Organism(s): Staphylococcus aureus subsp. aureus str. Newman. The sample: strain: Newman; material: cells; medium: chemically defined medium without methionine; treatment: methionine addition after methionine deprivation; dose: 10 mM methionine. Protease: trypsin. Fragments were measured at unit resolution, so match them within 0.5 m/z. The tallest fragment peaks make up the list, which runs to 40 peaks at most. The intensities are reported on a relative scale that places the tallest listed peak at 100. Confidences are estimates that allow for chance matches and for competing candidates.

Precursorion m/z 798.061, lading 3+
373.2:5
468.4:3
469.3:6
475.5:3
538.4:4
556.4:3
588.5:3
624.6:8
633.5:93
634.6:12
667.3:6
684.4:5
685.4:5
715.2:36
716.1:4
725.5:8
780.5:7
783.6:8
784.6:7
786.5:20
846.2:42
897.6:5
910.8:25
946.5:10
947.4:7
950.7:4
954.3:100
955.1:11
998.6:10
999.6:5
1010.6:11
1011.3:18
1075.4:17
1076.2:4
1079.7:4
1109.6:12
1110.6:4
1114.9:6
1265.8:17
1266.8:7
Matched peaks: y17++ 954.3; y12++ 633.5; y15++ 846.2; y13++ 715.2; y16++ 910.8; y19++ 1075.4; y12 1265.8; b9-H2O 1109.6; y18++ 1010.6; b8-H2O 946.5; y9 998.6; y6 725.5; b7-H2O 783.6; y12 iso1 1266.8; b4-NH3 469.3; b6-H2O 684.4; y8 897.6; b3 373.2; y9 iso1 999.6; b17-H2O++ 950.7; y4 475.5; b4-H2O 468.4; y5 588.5
Putative peptide: QDEISEVYYPGLTTAHLEQAK
Assignment confidence: 0.65
Next best: QDEISEVYYPGLTATHLEQAK (confidence 0.25)
More than one sequence is compatible with the scan.